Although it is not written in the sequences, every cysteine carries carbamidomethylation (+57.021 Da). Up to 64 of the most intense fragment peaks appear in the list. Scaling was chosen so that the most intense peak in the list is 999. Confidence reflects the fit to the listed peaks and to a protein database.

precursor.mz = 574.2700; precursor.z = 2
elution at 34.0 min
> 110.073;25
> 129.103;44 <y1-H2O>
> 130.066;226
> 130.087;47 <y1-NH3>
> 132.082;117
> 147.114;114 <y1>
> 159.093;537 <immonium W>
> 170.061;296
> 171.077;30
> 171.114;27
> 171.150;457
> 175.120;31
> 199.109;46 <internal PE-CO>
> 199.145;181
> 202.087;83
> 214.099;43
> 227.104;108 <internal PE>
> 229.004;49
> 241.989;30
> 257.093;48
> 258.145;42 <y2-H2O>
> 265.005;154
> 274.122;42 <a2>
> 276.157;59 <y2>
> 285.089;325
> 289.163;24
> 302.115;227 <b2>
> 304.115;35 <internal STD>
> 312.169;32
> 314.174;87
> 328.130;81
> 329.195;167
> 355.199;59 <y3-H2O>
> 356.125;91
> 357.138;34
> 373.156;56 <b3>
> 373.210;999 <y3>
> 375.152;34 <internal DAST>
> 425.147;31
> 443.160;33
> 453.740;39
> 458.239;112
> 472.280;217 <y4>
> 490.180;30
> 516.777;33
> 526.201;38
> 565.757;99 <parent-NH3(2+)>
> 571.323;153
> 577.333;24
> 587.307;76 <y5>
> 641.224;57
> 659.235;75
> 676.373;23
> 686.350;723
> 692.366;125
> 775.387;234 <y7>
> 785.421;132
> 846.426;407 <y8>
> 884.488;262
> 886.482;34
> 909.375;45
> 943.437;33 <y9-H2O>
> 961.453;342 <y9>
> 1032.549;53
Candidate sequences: {"WDASTDVPEK": 0.99}
Mods: none; Elemental formula: C50H74N12O19; Calculated mass: 1146.5193 Da; Precursor error: +5.3 ppm; Explained intensity: 45%; Bond coverage: 8 of 9; Protein: Nucleoporin Nup43 (NUP43, Q8NFH3); Organism: Homo sapiens; Observed mass: 1146.525 Da; Order not fixed by the main ion series: S4-T5

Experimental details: Sample species: Homo sapiens. The method of fragmentation was HCD.